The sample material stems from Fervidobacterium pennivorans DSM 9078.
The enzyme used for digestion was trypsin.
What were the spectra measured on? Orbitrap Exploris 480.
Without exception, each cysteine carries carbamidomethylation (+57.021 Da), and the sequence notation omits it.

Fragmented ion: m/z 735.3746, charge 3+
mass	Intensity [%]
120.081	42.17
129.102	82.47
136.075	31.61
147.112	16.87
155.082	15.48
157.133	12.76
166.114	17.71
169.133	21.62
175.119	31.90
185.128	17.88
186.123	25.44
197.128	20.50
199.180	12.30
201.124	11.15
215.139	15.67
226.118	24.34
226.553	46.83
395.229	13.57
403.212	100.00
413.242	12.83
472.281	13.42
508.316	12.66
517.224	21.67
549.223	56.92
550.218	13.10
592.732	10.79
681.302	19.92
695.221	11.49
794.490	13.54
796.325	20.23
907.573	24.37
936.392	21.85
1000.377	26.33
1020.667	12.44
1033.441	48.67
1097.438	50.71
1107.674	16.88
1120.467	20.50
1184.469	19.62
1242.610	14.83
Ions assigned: immonium Y (136.075), internal PG (155.082), internal PV-CO (169.133), y1 (175.119), b2 (186.123), internal PV (197.128), internal LS (201.124), internal TL (215.139), internal PVPT (395.229), y3 (403.212), internal PTLT (413.242), internal PVPTL (508.316), y9-CH4SO 2+ (517.224), y9 2+ (549.223), y10 2+ (592.732), y5 (681.302), y6 (796.325), y8-CH4SO (936.392), y8 (1000.377), y9-CH4SO (1033.441), y9 (1097.438), b11 (1107.674), y10-CH4SO (1120.467), y10 (1184.469)
Leading candidate: GKPVPTLTLLSPGM(+15.99)DYDPMR
Match confidence: probable
Chemical formula: C97H158N24O30S2 | Error: +0.1 ppm | Bond coverage: 8 of 19 | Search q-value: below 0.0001 | Protein: ABC-type dipeptide transport system, periplasmic component (Ferpe_1462, H9UDD8) | Location: 433-452 | Species: Fervidobacterium pennivorans | Measured neutral mass: 2203.102 Da | Residues the ladder does not order: G1-K2, P3-L10, G13-M14, Y16-D17, P18-M19